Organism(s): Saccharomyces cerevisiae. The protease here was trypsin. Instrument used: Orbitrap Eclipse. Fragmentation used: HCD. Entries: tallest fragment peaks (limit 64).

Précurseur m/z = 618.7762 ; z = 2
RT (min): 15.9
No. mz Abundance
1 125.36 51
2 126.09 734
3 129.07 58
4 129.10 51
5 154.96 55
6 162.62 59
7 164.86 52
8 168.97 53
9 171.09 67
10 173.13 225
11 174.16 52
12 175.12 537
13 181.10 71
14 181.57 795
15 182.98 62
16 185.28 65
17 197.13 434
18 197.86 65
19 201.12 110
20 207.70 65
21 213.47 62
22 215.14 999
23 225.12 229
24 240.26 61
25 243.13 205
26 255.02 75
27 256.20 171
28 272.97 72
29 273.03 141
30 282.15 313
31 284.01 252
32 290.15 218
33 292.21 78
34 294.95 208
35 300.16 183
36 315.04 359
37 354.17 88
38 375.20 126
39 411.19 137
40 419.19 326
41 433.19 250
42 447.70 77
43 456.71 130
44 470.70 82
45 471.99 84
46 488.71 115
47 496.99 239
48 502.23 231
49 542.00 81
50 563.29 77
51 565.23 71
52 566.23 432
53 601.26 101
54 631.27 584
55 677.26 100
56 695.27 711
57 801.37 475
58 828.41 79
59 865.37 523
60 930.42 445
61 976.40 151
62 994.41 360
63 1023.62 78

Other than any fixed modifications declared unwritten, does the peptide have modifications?
Yes. Present: acetylation on K4 and oxidation on M6.

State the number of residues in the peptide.
Residue count: 9.

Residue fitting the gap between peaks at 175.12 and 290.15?
Subtraction gives 115.03, which matches the residue mass of aspartate (D) (115.03).

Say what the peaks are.
126.09 imm K(ac)-NH3; 175.12 y1; 215.14 a2; 225.12 b2-H2O; 243.13 b2; 290.15 y2; 354.17 b3-H2O; 419.19 y3; 433.19 y6 2+; 488.71 y7-H2O 2+; 502.23 y4-CH4SO; 566.23 y4; 631.27 y5-CH4SO; 677.26 y5-H2O; 695.27 y5; 801.37 y6-CH4SO; 865.37 y6; 930.42 y7-CH4SO; 976.40 y7-H2O; 994.41 y7

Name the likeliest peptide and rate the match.
ELEK(+42.01)EM(+15.99)EDR
ID confidence: very strong, 99%
Runners-up: none found

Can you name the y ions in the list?
y1, y2, y3, y4, y5, y6 and y7.

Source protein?
Bud site selection protein 22 (BUD22, Q04347), residues 434 to 442.

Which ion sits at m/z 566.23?
The ion at m/z 566.23 is y4, corresponding to the last 4 residues (MEDR), charge 1+.

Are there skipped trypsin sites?
Zero missed sites.